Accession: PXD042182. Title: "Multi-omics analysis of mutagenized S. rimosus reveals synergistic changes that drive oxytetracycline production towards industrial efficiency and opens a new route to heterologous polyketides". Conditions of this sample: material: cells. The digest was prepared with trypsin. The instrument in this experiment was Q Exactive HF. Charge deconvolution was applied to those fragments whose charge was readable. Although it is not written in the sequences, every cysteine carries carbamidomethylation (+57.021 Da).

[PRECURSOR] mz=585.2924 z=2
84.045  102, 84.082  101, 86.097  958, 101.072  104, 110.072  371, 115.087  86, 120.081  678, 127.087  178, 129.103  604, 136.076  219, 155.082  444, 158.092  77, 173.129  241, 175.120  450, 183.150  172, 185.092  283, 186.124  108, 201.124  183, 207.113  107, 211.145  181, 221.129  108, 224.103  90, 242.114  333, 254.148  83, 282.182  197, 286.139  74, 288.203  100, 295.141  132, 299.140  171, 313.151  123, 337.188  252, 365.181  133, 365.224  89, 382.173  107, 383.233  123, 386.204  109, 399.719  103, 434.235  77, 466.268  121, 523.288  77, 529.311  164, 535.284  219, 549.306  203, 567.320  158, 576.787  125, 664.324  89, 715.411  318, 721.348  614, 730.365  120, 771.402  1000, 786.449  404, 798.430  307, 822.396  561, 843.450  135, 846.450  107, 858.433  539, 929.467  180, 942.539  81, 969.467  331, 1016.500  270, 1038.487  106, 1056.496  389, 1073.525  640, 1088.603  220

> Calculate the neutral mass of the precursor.
In daltons, 1168.570, from (m/z − 1.00728) × 2.

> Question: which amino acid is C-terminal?
R, that is, arginine.

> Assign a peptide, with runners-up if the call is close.
ISFTGETTTGR
Assignment confidence: high
Competing matches: none close

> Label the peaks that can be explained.
immonium L/I = 86.097, immonium F = 120.081, y7 = 721.348, y8 = 822.396, y1 = 175.120, y10 = 1056.496, y9 = 969.467, a2 = 173.129, y5 = 535.284, b2 = 201.124, parent-NH3^2+ = 576.787, y10-H2O = 1038.487, immonium E-H2O = 84.045, y6 = 664.324, y1-NH3 = 158.092, y4 = 434.235

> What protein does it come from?
EPTC-inducible aldehyde dehydrogenase (thcA, A0ABY3YSX5), residues 237 to 247.